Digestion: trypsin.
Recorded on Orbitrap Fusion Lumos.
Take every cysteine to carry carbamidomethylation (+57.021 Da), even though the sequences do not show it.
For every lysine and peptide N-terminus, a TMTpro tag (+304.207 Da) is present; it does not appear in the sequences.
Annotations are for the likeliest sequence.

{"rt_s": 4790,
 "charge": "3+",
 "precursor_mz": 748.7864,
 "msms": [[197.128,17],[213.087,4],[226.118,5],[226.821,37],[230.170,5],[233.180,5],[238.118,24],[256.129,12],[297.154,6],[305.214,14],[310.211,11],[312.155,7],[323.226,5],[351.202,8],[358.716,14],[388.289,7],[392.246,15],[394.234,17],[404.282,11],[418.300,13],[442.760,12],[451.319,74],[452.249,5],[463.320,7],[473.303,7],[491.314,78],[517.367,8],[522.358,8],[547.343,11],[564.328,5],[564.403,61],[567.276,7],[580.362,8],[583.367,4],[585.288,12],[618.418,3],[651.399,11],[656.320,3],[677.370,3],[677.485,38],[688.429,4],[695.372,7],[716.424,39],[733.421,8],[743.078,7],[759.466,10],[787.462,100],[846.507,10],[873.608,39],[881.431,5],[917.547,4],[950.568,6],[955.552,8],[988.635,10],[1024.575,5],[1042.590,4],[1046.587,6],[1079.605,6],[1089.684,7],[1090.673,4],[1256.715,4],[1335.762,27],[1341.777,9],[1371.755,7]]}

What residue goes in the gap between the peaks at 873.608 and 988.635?
The distance between the peaks is 115.027, which fits the residue mass of aspartate (D), 115.027.

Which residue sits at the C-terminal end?
Lysine, symbol K.

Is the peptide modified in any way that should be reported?
No modifications to list.

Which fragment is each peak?
197.128: int. VP, 213.087: int. DP, 226.118: int. PQ, 238.118: int. PAS-H2O, 256.129: int. PAS, 297.154: int. PQA, 305.214: tag ion, 310.211: int. PVI, 312.155: int. DPV, 392.246: b1, 451.319: y1, 463.320: a2, 473.303: b2-H2O, 491.314: b2, 564.403: y2, 585.288: int. PASLTD, 677.485: y3, 688.429: a4, 716.424: b4, 759.466: a5, 787.462: b5, 873.608: y5, 955.552: b7, 988.635: y6, 1024.575: b8-H2O, 1042.590: b8, 1089.684: y7, 1256.715: b10

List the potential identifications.
1. SVPQAPASLTDPVILK (0.99)
Another precursor seems to contribute: IEWLAEK (2+), giving 547.343: b2, 580.362: y2, 651.399: y3, 733.421: b3, 846.507: b4, 950.568: y5, 1046.587: b6, 1079.605: y6